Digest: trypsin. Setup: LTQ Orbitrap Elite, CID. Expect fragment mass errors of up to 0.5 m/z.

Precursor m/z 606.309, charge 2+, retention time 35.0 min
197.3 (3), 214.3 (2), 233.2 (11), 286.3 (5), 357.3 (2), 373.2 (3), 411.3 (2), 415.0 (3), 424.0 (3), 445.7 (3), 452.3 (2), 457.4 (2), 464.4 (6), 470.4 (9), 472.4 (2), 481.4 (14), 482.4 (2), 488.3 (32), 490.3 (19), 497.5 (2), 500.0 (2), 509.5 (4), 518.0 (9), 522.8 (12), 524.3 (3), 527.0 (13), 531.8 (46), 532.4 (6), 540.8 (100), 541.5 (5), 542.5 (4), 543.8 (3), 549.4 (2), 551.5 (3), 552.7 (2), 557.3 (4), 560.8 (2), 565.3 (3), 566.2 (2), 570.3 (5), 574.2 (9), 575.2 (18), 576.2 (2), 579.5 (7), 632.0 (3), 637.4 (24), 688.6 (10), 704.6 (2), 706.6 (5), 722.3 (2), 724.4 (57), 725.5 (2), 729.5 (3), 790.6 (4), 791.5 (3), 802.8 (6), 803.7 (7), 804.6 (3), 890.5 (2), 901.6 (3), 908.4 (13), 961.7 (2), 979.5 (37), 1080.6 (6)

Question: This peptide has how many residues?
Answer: The peptide has 11 residues.

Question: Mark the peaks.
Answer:
m/z 233.2: y2 +TL
m/z 488.3: y5 +PSA
m/z 575.2: y6 +S
m/z 214.3: b2 +GR
m/z 490.3: b4 +FE
m/z 637.4: b5 +F
m/z 724.4: b6 +S
m/z 908.4: b8 +PS
m/z 979.5: b9 +A
m/z 1080.6: b10 +T
m/z 540.8: b10++
m/z 286.3: y3-H2O
m/z 373.2: y4-H2O
m/z 470.4: y5-H2O
m/z 557.3: y6-H2O
m/z 197.3: b2-NH3
m/z 472.4: b4-H2O
m/z 890.5: b8-H2O
m/z 481.4: b9-H2O++
m/z 531.8: b10-H2O++
m/z 576.2: y6 isotope
m/z 725.5: b6 isotope

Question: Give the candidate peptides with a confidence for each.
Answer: GRFEFSPSATL - secure, 99%

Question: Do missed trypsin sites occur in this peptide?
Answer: The count is 1, after R2.

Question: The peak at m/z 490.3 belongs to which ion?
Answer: The ion at m/z 490.3 is b4, corresponding to the first 4 residues (GRFE), charge 1+.